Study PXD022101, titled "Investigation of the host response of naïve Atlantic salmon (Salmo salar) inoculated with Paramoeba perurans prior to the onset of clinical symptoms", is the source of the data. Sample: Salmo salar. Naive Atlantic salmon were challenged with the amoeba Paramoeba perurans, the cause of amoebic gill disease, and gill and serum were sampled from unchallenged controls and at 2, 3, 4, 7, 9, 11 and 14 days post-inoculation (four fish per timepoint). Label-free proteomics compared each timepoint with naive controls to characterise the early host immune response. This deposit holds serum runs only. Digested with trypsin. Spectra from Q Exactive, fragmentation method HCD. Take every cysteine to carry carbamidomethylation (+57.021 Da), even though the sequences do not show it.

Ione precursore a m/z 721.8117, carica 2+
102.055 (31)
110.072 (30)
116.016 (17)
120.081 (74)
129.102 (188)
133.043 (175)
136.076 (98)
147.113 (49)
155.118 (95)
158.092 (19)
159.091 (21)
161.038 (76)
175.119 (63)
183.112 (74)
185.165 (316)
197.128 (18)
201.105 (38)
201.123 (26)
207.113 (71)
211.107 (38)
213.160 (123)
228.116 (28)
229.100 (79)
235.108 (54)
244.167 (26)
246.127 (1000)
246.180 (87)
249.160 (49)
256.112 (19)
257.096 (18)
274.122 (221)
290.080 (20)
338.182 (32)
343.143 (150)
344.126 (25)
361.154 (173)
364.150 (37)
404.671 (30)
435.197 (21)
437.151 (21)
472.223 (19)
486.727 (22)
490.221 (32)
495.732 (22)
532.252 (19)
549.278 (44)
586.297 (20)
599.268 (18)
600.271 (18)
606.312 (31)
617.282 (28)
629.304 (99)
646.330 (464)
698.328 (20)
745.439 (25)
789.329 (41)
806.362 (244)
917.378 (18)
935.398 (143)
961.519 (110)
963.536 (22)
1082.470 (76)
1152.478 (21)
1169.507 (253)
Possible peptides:
1. CLSFECPPNYR (99%)
PTMs: only the fixed ones
Molecular formula: C62H91N17O19S2
Theoretical neutral mass: 1441.6119 Da
Error: -2.1 ppm
Explained intensity: 69%
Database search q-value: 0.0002
Matched peaks:
102.055 (31) "E immonium"
110.072 (30) "unknown"
116.016 (17) "unknown"
120.081 (74) "F immonium"
129.102 (188) "unknown"
133.043 (175) "a1"
136.076 (98) "Y immonium"
147.113 (49) "unknown"
155.118 (95) "unknown"
158.092 (19) "y1-NH3"
159.091 (21) "unknown"
161.038 (76) "unknown"
175.119 (63) "y1"
183.112 (74) "internal LS-H2O"
185.165 (316) "unknown"
197.128 (18) "unknown"
201.105 (38) "unknown"
201.123 (26) "internal LS"
207.113 (71) "internal SF-CO"
211.107 (38) "unknown"
213.160 (123) "unknown"
228.116 (28) "unknown"
229.100 (79) "unknown"
235.108 (54) "internal SF"
244.167 (26) "unknown"
246.127 (1000) "a2"
246.180 (87) "unknown"
249.160 (49) "unknown"
256.112 (19) "b2-H2O"
257.096 (18) "unknown"
274.122 (221) "b2"
290.080 (20) "internal EC"
338.182 (32) "y2"
343.143 (150) "b3-H2O"
344.126 (25) "unknown"
361.154 (173) "b3"
364.150 (37) "internal SFE"
404.671 (30) "unknown"
435.197 (21) "y3-NH3"
437.151 (21) "internal FEC"
472.223 (19) "internal PPNY"
486.727 (22) "unknown"
490.221 (32) "unknown"
495.732 (22) "unknown"
532.252 (19) "y4-NH3"
549.278 (44) "y4"
586.297 (20) "unknown"
599.268 (18) "unknown"
600.271 (18) "unknown"
606.312 (31) "unknown"
617.282 (28) "unknown"
629.304 (99) "y5-NH3"
646.330 (464) "y5"
698.328 (20) "unknown"
745.439 (25) "unknown"
789.329 (41) "y6-NH3"
806.362 (244) "y6"
917.378 (18) "unknown"
935.398 (143) "y7"
961.519 (110) "unknown"
963.536 (22) "unknown"
1082.470 (76) "y8"
1152.478 (21) "y9-NH3"
1169.507 (253) "y9"